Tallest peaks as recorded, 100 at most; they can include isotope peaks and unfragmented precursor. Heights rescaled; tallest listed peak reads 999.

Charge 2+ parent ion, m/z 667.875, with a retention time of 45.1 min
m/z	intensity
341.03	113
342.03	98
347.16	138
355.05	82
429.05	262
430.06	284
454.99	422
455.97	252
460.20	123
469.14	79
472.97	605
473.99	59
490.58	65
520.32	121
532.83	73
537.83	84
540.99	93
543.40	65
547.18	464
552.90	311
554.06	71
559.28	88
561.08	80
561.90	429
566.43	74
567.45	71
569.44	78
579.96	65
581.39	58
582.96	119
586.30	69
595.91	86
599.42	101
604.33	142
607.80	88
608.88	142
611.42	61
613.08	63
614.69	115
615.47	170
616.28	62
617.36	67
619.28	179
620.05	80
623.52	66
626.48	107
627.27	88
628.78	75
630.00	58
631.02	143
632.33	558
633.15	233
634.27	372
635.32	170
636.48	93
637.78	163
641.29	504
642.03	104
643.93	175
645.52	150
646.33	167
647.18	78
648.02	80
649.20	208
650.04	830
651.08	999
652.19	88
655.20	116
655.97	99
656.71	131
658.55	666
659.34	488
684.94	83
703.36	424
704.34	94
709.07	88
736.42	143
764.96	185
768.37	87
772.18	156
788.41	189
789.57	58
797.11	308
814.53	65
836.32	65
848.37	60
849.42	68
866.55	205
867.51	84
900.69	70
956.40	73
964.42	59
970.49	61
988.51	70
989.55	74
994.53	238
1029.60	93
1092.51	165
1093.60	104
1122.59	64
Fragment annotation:
- y3, 347.16
- y4, 460.20
- b4, 469.14
- y5, 547.18
- y10^2, 561.90
- a5, 604.33
- b5, 632.33
- b5 iso1, 633.15
- y6, 646.33
- y6 iso1, 647.18
- parent-H2O^2, 658.55
- y7, 703.36
- y7 iso1, 704.34
- b7, 788.41
- b7 iso1, 789.57
- y8-H2O, 848.37
- y8-NH3, 849.42
- y8, 866.55
- y8 iso1, 867.51
- b9-H2O, 970.49
- b9, 988.51
- y9, 994.53
- y10, 1122.59
Match: VLQQYGVSITAR (confidence 99%)
Mods: none | Formula: C59H99N17O18 | Cleavages seen: 8 of 11 | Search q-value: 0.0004 | Neutral mass: 1333.735 Da | Stretches of unproven order: V1-L2, T10-R12

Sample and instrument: Protein digestion was performed with trypsin. Dissociation method: CID. MS2 resolution: low (0.5 m/z tolerance).